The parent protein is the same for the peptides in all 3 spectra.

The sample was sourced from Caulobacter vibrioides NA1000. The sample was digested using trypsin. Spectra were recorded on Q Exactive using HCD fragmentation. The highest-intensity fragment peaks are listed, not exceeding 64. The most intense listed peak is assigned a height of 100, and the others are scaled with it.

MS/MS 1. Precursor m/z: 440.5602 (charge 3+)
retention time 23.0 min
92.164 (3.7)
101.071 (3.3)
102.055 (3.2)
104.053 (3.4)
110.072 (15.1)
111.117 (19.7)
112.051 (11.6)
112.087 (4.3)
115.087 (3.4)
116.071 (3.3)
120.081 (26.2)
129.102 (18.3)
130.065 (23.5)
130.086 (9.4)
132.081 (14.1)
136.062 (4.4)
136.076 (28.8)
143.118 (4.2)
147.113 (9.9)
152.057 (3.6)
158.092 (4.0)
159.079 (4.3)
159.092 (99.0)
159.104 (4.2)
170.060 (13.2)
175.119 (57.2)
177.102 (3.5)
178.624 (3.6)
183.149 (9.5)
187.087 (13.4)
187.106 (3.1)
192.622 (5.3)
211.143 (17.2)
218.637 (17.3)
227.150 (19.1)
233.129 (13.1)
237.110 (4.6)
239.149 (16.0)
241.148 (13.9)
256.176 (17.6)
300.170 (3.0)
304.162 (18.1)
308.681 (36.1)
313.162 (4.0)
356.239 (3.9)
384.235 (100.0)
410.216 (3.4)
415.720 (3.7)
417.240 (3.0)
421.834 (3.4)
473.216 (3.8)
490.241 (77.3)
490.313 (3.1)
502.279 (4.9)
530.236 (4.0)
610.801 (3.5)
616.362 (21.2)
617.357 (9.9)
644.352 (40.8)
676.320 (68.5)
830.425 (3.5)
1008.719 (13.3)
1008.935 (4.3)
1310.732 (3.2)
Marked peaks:
384.235	b3+
159.092	imm. W
490.241	y3+
676.320	y4+
175.119	y1+
644.352	b5+
136.076	imm. Y
120.081	b2-NH3++
304.162	y2+
256.176	b2+
239.149	b2-NH3+
241.148	b4++
192.622	b3++
237.110	y3-NH3++
112.087	imm. R-NH3
158.092	y1-NH3+
356.239	a3+
473.216	y3-NH3+
415.720	b6++
830.425	b6+
610.801	y8++
101.071	imm. Q
102.055	imm. E
Proposed sequence: VRQPYWWER
Match probability: 99%

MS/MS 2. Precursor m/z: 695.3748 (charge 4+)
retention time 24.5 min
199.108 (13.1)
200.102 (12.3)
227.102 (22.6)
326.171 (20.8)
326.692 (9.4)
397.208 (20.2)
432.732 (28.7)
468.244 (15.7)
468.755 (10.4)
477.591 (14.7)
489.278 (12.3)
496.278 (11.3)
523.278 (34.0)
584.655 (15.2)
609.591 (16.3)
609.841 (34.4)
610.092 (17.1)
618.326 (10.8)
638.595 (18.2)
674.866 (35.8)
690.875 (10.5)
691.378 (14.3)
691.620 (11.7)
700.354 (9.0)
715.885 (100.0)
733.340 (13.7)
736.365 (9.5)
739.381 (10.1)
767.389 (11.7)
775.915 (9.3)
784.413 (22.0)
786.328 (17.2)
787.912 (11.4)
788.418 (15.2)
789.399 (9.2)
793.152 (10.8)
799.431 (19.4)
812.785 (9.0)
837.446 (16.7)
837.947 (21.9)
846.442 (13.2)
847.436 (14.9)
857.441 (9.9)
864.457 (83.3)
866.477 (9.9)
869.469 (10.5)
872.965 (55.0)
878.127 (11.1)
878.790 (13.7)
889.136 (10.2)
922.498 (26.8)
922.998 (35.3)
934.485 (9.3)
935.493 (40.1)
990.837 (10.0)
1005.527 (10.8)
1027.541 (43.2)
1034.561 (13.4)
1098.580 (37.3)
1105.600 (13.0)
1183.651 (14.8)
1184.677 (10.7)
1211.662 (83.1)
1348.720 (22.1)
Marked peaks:
715.885	y13++
864.457	y7+
1211.662	b11+
872.965	b16++
1027.541	b9+
935.493	y8+
1098.580	b10+
674.866	b12++
922.998	b17++ iso1
609.841	y22++++ iso1
523.278	y14+++
432.732	y7++
922.498	b17++
227.102	PE internal
1348.720	b12+
784.413	y14++
837.947	b15++ iso1
326.171	PEV internal
397.208	PEVA internal
799.431	b7+
610.092	y22++++ iso2
837.446	b15++
609.591	y22++++
788.418	b14++ iso1
584.655	y16+++
847.436	y7-NH3+
477.591	y13+++
1034.561	y9+
846.442	y7-H2O+
199.108	PE-CO internal
1105.600	y10+
787.912	b14++
496.278	y4+
878.127	b24+++
690.875	precursor-H2O++++
889.136	y24+++
326.692	y5++
Proposed sequence: IDDTRVVIDAIHPEVAVAPDRFTTK
Match probability: 99%

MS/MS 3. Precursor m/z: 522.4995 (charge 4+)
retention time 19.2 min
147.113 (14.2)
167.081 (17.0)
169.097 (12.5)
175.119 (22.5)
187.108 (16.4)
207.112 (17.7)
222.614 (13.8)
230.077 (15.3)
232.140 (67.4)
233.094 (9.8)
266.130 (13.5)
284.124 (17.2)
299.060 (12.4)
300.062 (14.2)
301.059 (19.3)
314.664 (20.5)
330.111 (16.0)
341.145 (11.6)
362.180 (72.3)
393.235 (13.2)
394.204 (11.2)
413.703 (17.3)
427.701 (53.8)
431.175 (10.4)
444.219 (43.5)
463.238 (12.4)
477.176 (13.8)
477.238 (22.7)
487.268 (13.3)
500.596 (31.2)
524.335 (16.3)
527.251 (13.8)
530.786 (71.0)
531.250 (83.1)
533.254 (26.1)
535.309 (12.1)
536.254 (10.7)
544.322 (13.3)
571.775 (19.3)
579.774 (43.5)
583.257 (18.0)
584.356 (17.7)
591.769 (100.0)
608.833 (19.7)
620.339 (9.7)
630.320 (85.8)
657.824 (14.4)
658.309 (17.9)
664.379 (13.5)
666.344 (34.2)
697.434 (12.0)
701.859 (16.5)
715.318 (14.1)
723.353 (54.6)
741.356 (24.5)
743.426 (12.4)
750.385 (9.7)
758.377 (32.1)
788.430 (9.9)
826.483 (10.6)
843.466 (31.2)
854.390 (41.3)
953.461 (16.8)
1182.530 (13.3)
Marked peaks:
591.769	b11++
630.320	y6+
531.250	y5+
362.180	b7++
232.140	y2+
723.353	b7+
427.701	b8++
444.219	y4+
854.390	b8+
758.377	y7+
741.356	y7-NH3+
477.238	b9++
175.119	y1+
583.257	b11-NH3++
953.461	b9+
187.108	VS internal
230.077	ND internal
222.614	y4++
266.130	y5++
1182.530	b11+
393.235	b3+
169.097	VS-H2O internal
Proposed sequence: RVHASGDMVNDFQVSPDGR
Match probability: 99%

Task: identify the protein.
TolB protein (CCNA_00115, A0A0H3C2S9).

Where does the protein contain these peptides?
IDDTRVVIDAIHPEVAVAPDRFTTK (356-380), RVHASGDMVNDFQVSPDGR (554-572), VRQPYWWER (1082-1090).

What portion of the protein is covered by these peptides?
In residues: 53 of 1109, or 5%.